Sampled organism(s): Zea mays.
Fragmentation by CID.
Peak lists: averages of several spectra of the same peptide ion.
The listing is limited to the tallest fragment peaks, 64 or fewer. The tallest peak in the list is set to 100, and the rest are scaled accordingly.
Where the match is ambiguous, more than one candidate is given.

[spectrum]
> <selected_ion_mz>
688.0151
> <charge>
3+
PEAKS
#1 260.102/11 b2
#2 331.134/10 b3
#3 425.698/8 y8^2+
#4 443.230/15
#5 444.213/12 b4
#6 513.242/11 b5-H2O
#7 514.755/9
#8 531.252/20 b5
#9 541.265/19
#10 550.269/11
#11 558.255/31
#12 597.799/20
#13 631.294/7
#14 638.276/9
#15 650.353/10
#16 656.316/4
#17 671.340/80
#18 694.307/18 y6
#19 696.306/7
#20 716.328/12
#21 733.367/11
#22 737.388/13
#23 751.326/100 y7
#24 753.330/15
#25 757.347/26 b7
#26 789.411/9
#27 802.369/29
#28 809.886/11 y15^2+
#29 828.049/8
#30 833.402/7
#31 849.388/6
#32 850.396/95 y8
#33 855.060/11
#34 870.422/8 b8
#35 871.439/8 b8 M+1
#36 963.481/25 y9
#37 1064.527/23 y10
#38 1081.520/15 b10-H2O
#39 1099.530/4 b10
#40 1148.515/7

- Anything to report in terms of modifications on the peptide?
  Yes, the peptide bears carbamidomethylation on C2.

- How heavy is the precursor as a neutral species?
  A neutral mass of 2061.023 Da follows from (m/z − 1.00728) × 3.

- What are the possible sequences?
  {"VC[+57.0215]AISPELQTIVGETAMSR": 0.99}

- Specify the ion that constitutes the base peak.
  The ion y7 gives the peak at m/z 751.326; it corresponds to the last 7 residues (GETAMSR), charge 1+.

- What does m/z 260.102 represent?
  Assignment for m/z 260.102: b2, i.e. the first 2 residues (VC), charge 1+.